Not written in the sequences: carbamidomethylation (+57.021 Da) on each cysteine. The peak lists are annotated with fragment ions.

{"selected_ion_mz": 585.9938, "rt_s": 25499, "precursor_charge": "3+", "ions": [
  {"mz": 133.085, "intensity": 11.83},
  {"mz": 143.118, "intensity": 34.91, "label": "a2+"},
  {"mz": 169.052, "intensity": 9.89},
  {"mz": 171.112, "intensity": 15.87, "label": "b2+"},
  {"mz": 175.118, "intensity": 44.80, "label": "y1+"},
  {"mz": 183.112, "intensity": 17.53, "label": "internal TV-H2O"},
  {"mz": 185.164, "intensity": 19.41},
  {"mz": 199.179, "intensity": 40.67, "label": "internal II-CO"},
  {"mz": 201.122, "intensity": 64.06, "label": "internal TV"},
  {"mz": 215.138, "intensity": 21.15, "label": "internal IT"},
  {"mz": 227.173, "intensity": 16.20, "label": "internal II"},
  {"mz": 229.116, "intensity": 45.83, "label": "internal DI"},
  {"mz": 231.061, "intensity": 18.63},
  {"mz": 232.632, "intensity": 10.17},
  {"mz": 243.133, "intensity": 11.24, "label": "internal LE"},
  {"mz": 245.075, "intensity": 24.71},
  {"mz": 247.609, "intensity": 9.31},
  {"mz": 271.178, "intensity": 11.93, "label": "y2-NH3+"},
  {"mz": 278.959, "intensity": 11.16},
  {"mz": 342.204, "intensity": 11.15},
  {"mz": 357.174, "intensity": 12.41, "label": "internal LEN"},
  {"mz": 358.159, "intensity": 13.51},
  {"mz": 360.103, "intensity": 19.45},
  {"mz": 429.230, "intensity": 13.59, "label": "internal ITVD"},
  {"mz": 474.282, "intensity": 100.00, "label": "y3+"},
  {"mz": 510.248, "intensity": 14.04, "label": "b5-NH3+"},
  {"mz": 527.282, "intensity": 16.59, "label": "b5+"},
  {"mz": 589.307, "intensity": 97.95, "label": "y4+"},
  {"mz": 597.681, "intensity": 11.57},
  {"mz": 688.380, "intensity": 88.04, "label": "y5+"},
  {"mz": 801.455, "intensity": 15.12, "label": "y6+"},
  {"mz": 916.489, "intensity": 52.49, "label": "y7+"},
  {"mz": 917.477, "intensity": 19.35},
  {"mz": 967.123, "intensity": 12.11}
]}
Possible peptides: {"GLENIITVDIVDWLR": "firm, 99%"}
Modified residues: none
Theoretical neutral mass: 1754.9567 Da
Precursor neutral mass: 1754.960 Da

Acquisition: This one is from Trichoplax sp. H2. Experimental condition: material: whole animals. Protein cleavage by trypsin. For these measurements the instrument was Q Exactive and fragmentation was done by HCD.